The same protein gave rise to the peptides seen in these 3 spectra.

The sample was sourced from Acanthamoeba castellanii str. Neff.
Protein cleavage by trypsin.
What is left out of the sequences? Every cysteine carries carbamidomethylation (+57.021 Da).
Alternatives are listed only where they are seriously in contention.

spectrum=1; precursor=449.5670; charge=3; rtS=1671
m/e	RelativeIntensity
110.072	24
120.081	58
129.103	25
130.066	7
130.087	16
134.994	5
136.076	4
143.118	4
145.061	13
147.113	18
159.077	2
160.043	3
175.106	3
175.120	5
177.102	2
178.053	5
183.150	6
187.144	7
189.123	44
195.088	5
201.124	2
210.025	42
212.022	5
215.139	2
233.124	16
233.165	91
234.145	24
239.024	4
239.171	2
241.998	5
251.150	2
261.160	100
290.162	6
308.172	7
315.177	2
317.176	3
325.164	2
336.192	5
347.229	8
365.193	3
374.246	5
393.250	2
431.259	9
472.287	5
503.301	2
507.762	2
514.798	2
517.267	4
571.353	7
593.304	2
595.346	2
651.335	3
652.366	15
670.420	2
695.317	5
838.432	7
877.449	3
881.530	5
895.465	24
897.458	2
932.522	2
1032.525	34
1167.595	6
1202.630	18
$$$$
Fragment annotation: 147.113 y(1) +K | 234.145 y(2) +S | 347.229 y(3) +L | 595.346 y(5) +FT | 652.366 y(6) +G | 895.465 y(8) +GW | 1032.525 y(9) +H | 1202.630 y(11) +GL | 145.061 b(2) +GS | 695.317 b(7) | 129.103 y(1)-H2O | 130.087 y(1)-NH3 | 877.449 y(8)-H2O | 507.762 y(9)-H2O++ | 593.304 y(11)-NH3++ | 308.172 internal GLH | 365.193 internal GLHG | 110.072 imm(H) | 120.081 imm(F)
Proposed peptide: GSGLHGWGFTLSK
How sure: 0.99
Next best: none close

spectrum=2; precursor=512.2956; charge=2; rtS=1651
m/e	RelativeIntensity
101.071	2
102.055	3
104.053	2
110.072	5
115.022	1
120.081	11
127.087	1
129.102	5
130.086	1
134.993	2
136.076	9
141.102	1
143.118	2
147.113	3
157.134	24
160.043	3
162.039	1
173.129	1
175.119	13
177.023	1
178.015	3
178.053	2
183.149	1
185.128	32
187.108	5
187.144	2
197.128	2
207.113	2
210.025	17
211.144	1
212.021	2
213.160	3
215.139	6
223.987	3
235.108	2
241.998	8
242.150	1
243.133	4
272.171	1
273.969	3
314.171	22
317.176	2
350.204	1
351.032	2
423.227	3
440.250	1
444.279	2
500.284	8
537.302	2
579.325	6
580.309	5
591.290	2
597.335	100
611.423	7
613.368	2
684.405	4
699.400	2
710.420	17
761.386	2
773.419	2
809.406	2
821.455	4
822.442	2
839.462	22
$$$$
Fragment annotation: 175.119 y(1) +R | 500.284 y(4) +PLD | 597.335 y(5) +P | 710.420 y(6) +I | 839.462 y(7) +E | 185.128 b(2) +AL | 314.171 b(3) +E | 579.325 y(5)-H2O | 580.309 y(5)-NH3 | 821.455 y(7)-H2O | 822.442 y(7)-NH3 | 157.134 a(2) | 183.149 internal IP-CO | 211.144 internal IP | 215.139 internal LE-CO | 243.133 internal LE | 423.227 internal PPLD | 102.055 imm(E)
Proposed peptide: ALEIPPLDR
How sure: 0.99
Next best: none close

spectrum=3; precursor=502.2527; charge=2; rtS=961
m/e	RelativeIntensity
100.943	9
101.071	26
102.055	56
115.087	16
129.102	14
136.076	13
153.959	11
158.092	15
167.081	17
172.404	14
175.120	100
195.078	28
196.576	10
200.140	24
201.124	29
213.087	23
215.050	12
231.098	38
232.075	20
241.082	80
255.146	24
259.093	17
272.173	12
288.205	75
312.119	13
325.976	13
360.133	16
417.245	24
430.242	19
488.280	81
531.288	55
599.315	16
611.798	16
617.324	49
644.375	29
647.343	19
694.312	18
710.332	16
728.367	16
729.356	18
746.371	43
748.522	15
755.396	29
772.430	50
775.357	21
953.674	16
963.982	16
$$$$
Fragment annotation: 175.120 y(1) +R | 272.173 y(2) +P | 430.242 y(4) +AS | 531.288 y(5) +T | 644.375 y(6) +L | 772.430 y(7) +Q | 232.075 b(2) +AC | 360.133 b(3) +Q | 158.092 y(1)-NH3 | 255.146 y(2)-NH3 | 755.396 y(7)-NH3 | 101.071 imm(Q)
Proposed peptide: ACQLTASPR
How sure: 0.99
Next best: none close

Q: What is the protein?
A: Eukaryotic translation elongation factor 2, putative (ACA1_220140, L8GT20).

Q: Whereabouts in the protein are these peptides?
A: GSGLHGWGFTLSK (210-222), ACQLTASPR (713-721), ALEIPPLDR (826-834).

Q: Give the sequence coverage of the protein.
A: 4% of the protein: 31 of 839 residues.